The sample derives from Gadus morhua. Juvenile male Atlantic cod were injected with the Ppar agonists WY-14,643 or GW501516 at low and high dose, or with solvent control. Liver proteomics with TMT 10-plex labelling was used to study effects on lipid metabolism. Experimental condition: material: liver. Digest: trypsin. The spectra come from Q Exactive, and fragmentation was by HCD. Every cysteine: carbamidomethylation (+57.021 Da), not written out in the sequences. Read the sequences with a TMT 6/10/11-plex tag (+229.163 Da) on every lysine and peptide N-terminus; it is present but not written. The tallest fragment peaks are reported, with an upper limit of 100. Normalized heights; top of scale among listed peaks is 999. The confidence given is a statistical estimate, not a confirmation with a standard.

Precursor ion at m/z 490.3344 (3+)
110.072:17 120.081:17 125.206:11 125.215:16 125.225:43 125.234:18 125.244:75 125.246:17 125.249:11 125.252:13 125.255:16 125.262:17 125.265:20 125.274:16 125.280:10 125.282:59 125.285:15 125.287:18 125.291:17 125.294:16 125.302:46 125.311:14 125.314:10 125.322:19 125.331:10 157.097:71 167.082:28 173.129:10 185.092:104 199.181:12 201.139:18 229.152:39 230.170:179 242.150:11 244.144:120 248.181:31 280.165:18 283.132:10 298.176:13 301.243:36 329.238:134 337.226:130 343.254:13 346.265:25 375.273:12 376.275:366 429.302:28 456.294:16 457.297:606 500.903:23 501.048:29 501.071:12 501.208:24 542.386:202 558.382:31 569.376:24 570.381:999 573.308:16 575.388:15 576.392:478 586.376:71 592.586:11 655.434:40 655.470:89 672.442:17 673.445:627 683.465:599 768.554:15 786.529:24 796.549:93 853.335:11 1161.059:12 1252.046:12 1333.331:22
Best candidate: VQLIIPSIK
ID confidence: almost certain
Mods: only the fixed ones
Calculated mass: 1467.9794 Da
Mass error: +1.3 ppm
Explained intensity: 81%
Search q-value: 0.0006
Fragment matches: 376.275 y1 +K, 576.392 y3 +SI, 673.445 y4 +P, 337.226 y4++, 786.529 y5 +I, 329.238 b1 +V, 457.297 b2 +Q, 570.381 b3 +L, 683.465 b4 +I, 796.549 b5 +I, 558.382 y3-H2O, 655.434 y4-H2O, 301.243 a1, 429.302 a2, 542.386 a3, 655.470 a4, 768.554 a5, 157.097 int PS-CO, 167.082 int PS-H2O, 185.092 int PS, 242.150 int QL, 280.165 int IPS-H2O, 298.176 int IPS, 230.170 whole tag